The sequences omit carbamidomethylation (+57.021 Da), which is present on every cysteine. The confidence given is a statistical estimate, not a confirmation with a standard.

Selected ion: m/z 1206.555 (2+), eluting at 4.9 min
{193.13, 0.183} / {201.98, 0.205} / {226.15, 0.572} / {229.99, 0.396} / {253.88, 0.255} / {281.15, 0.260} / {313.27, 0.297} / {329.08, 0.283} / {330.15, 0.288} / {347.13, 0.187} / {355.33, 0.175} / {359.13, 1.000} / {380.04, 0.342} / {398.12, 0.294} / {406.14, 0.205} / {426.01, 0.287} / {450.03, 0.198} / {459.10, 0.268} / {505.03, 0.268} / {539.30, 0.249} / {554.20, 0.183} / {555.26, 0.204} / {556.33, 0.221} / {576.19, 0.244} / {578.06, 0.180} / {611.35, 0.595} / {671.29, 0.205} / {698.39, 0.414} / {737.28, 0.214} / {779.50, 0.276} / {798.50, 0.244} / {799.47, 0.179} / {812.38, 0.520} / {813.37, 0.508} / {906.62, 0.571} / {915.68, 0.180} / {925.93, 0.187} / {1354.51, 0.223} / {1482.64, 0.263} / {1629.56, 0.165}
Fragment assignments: y3+ +GPR at 329.08; y5+ +PQ at 554.20; y6+ +G at 611.35; y7+ +S at 698.39; y8+ +N at 812.38; b2+ +TQ at 229.99; b3+ +E at 359.13; b7+ at 671.29; y14-NH3+ at 1482.64; a2+ at 201.98; a6+ at 556.33
Sequence: TQEPAGSLEENNSDKNSGPQGPR
How sure: good, 90%
Other candidates: none close
Calculated monoisotopic mass: 2411.0949 Da
Observed mass: 2411.095 Da

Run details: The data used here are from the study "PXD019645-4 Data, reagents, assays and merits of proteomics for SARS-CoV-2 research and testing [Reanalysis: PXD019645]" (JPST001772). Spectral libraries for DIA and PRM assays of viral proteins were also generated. The digest was prepared with trypsin. MS/MS acquired on Orbitrap Fusion Lumos. Expect fragment mass errors of up to 0.5 m/z.